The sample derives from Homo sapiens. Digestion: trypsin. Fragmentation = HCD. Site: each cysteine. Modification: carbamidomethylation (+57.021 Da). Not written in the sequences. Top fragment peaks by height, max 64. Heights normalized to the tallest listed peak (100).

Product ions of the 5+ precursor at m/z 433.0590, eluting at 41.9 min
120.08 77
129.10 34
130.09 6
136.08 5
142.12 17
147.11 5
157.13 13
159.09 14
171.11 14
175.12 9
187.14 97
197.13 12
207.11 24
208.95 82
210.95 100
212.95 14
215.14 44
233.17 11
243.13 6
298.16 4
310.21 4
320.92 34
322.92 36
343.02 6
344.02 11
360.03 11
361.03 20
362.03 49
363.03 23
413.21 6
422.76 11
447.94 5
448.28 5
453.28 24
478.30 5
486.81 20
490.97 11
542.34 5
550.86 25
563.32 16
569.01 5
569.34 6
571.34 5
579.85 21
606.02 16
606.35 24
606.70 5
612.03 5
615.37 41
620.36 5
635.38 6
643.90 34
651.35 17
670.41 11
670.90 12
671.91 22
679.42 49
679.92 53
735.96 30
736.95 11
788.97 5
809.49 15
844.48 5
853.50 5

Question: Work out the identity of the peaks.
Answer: 187.14 [a2], 120.08 [imm. F], 679.92 [y10^2 M+1], 679.42 [y10^2], 215.14 [b2], 129.10 [y1-H2O], 643.90 [y9^2], 735.96 [y11^2], 550.86 [y8^2], 453.28 [y10^3], 486.81 [y7^2], 809.49 [y12^2], 159.09 [imm. W], 670.90 [y10-NH3^2], 197.13 [b2-H2O], 490.97 [y11^3], 422.76 [y6^2], 670.41 [y5-H2O], 243.13 [internal-LE], 569.34 [y13^3 M+1], 635.38 [y9-NH3^2], 130.09 [y1-NH3], 147.11 [y1], 569.01 [y13^3], 612.03 [y14^3], 478.30 [y7-NH3^2], 542.34 [y8-NH3^2], 310.21 [b3-H2O]

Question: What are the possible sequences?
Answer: ITLESFLAWKKRKRQEK (99%)